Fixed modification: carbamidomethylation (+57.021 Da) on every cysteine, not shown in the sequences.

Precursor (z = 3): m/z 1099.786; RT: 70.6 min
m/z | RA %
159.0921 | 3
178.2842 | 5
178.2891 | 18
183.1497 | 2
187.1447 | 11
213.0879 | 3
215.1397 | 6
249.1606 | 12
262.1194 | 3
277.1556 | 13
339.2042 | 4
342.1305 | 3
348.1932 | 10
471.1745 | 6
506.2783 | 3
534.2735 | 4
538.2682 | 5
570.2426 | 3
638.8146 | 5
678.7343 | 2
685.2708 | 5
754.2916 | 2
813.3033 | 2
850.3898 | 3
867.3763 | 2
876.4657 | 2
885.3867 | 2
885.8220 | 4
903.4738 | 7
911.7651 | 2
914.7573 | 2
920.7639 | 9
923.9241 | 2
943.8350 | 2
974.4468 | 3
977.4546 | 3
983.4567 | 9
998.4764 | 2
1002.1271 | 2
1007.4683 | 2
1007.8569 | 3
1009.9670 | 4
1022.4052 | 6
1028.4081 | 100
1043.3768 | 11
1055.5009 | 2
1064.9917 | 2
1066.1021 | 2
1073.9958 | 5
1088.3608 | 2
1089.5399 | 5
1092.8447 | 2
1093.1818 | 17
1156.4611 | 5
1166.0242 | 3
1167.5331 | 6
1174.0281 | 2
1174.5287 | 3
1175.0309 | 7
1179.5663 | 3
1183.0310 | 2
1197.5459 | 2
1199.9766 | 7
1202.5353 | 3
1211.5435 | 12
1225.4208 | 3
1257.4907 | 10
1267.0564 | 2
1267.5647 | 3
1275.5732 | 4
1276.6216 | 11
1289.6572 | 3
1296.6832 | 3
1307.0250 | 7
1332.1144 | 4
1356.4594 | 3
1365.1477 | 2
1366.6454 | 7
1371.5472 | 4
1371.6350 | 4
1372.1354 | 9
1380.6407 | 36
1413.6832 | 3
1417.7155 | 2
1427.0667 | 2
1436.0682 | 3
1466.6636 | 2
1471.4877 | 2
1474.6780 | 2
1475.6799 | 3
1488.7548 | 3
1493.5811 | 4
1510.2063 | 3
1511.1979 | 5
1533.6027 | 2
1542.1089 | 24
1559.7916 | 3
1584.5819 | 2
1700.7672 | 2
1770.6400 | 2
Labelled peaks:
ion	m/z
y6	813.3033
y8 +CD	1088.3608
y9 +H	1225.4208
y10 +M	1356.4594
y10^2	678.7343
y11 +D	1471.4877
y12 +I	1584.5819
y14 +GE	1770.6400
y14^2	885.8220
y16^2 +ED	1007.8569
y17^2 +A	1043.3768
y19^2 +IL	1156.4611
y20^2 +S	1199.9766
y21^2 +D	1257.4907
y22^2 +V	1307.0250
y23^2 +E	1371.5472
y24^2 +E	1436.0682
y25^2 +D	1493.5811
y26^2 +P	1542.1089
y26^3	1028.4081
y27^3 +L	1066.1021
b2 +TL	215.1397
y24-H2O^2	1427.0667
y26-NH3^2	1533.6027
a2	187.1447
int. PDE	342.1305
int. PDEE	471.1745
int. PDEEV	570.2426
int. PDEEVD	685.2708
Suggested sequence: TLPDEEVDSILAEDGEIDMHCDYCGNHY
Conf.: confident, 99%
Elemental formula: C137H201N35O54S3
Bond coverage: 18 of 27
Organism: Escherichia coli
Order taken from the database: E13-D14, G15-E16, C21-D22, Y23-Y28

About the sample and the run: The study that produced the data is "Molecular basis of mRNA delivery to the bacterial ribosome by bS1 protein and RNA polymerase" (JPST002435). The material is from Escherichia coli. The sample: fraction: peptide SEC fraction 7. enzyme=trypsin. Data were collected with HCD fragmentation on Orbitrap Fusion Lumos.